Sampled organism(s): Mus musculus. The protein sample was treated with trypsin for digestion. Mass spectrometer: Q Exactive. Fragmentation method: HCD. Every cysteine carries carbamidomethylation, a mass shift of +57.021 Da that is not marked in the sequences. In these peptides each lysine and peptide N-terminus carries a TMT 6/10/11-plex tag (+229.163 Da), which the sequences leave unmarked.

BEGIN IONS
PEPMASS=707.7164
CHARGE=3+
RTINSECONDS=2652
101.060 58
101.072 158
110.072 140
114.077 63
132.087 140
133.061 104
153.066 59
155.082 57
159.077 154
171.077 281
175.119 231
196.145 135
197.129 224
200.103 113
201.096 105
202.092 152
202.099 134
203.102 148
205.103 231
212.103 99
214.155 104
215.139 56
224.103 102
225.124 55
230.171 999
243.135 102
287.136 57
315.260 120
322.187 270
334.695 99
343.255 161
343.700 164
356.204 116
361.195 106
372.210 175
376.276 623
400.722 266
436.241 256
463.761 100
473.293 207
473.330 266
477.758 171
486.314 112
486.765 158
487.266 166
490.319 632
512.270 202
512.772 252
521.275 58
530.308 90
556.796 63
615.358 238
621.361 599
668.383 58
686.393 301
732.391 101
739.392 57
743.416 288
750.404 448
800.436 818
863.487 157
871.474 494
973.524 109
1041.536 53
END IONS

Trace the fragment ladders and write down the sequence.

The precursor has m/z 707.7164 and charge 3+, which gives a neutral mass of 2120.127 Da.

y ions read from the C-terminal end; the starting point is water plus a proton (19.018):
y1 376.276: +357.258 = K(+229.16)
y2 490.319: +114.043 = N
y3 621.361: +131.042 = M
y4 750.404: +129.043 = E
y5 863.487: +113.083 = L/I
Last y ion to whole peptide (MH+): 1257.65 = an unassigned stretch

The b ions, taken from the N-terminus, build up from a proton (1.007):
b1 343.255: +342.248 = L/I with the terminal +229.16
b2 486.314: +143.059 = E(+14.02)
b3 615.358: +129.044 = E
b4 686.393: +71.035 = A
b5 743.416: +57.023 = G
b6 800.436: +57.020 = G
b7 871.474: +71.038 = A

b 871.474 plus y 863.487 differs from the neutral mass plus two protons by 387.18 = an unassigned stretch

Partial sequence: LE(me)EAGGA[387.18 Da]LEMNK. Any L could be I.

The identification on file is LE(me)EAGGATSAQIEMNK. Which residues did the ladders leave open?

387.18 = TSAQ (calculated 387.175)
Peptide mass: 2120.119 Da (calculated).

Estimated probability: 85%
Annotated peaks: 230.171 is intact tag | 800.436 is b6 | 490.319 is y2 | 376.276 is y1 | 621.361 is y3 | 871.474 is b7 | 750.404 is y4 | 686.393 is b4 | 743.416 is b5 | 615.358 is b3 | 473.293 is y2-17 | 487.266 is y6-18^2 | 343.255 is b1 | 101.072 is imm Q | 863.487 is y5 | 159.077 is internal-SA | 315.260 is a1 | 200.103 is internal-AQ | 486.314 is b2 | 243.135 is internal-IE | 732.391 is y4-18 | 668.383 is b4-18 | 287.136 is internal-SAQ | 215.139 is internal-IE-28 | 225.124 is internal-IE-18 | 1041.536 is b9-18